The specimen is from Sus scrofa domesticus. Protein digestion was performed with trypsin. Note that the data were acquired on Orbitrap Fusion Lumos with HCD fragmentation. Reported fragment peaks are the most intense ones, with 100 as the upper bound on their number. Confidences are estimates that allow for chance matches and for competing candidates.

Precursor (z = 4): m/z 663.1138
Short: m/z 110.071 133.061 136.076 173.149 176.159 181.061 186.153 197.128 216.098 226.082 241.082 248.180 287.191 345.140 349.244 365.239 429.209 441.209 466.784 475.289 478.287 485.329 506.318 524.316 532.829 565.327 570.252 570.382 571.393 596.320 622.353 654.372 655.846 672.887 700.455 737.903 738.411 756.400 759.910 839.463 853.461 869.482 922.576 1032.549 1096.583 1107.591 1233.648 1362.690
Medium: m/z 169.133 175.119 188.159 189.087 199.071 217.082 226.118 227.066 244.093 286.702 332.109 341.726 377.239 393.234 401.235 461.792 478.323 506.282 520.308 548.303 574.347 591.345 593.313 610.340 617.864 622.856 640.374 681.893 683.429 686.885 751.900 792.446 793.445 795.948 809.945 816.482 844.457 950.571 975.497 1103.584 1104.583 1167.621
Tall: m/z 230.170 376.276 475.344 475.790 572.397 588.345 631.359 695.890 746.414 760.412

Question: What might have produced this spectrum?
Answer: (+229.16)-FESK(+229.16)PQSQEVSEDQPVK(+229.16) (confidence 0.99)

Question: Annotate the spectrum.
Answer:
y1	376.276
y2	475.344
y3	572.397
y3++	286.702
y4	700.455
b1	377.239
b2	506.282
b3	593.313
b4	950.571
b4++	475.790
b5++	524.316
b6++	588.345
b8++	695.890
b9++	760.412
b10++	809.945
b11++	853.461
b13++	975.497
y4-NH3	683.429
b4-H2O++	466.784
b7-H2O++	622.856
b8-H2O++	686.885
b9-NH3++	751.900
b11-H2O++	844.457
a1	349.244
a2	478.287
a4	922.576
internal PV-CO	169.133
internal ES-CO	189.087
internal PV	197.128
internal ES-H2O	199.071
internal QS	216.098
internal ES	217.082
internal PQ	226.118
internal DQ	244.093
internal SED	332.109
internal SQE	345.140
internal PQSQ	441.209
internal PQSQE	570.252
tag ion	230.170

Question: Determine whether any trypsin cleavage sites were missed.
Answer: None were missed.

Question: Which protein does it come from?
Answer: Myosin light chain kinase, smooth muscle (A0A8D1CAG3), residues 416 to 432; the same sequence is also encoded elsewhere (other genes: 33).

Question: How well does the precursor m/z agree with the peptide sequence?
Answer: theoretical_mz=663.1139; error=-0.2 ppm.

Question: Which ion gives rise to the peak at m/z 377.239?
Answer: m/z 377.239 is due to b1, that is, the first residue (F), charge 1+.